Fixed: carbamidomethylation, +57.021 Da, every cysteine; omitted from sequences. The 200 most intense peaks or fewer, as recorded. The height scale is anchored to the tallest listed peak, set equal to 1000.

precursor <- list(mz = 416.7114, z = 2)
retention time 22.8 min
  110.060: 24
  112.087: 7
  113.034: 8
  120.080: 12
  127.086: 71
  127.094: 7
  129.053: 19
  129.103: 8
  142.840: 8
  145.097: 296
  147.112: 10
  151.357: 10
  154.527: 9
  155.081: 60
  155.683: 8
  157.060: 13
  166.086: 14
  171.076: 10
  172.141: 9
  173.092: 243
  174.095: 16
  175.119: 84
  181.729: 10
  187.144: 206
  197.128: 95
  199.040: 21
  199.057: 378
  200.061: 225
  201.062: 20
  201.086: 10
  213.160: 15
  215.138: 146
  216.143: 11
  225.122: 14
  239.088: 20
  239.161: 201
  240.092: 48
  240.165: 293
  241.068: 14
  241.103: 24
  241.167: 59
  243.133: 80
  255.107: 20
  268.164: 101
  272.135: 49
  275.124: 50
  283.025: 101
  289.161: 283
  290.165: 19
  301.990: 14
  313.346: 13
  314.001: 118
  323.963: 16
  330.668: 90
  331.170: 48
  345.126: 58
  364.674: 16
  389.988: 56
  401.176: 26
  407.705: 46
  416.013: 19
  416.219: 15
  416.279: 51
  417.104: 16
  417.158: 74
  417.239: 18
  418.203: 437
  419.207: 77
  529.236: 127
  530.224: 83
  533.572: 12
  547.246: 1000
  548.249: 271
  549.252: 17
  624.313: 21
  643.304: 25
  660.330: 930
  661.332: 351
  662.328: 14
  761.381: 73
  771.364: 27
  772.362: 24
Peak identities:
y1 +R: 175.119
y2 +N: 289.161
y4 +EE: 547.246
y5 +L: 660.330
y5++: 330.668
y6 +T: 761.381
b2 +AT: 173.092
y2-NH3: 272.135
y3-NH3: 401.176
y4-H2O: 529.236
y4-NH3: 530.224
y5-NH3: 643.304
b2-H2O: 155.081
b3-H2O: 268.164
a2: 145.097
parent-H2O++: 407.705
int TL-CO: 187.144
int TL-H2O: 197.128
int TL: 215.138
int LE-H2O: 225.122
int LE: 243.133
R-NH3 immonium: 112.087
b2 isotope: 174.095
int TL isotope: 216.143
y2 isotope: 290.165
y5++ isotope: 331.170
y4 isotope: 548.249
y4 2nd isotope: 549.252
y5 isotope: 661.332
Top hit: ATLEENR
Conf.: 99%
Formula: C33H57N11O14
Calculated mass: 831.4086 Da
Precursor mass error: -0.5 ppm
From protein: Zinc finger protein 544 (ZNF544, Q6NX49)
Measured neutral mass: 831.408 Da
Order not fixed by the main ion series: none

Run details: Sample origin: Homo sapiens. Protein digestion was performed with trypsin. Ions fragmented via HCD.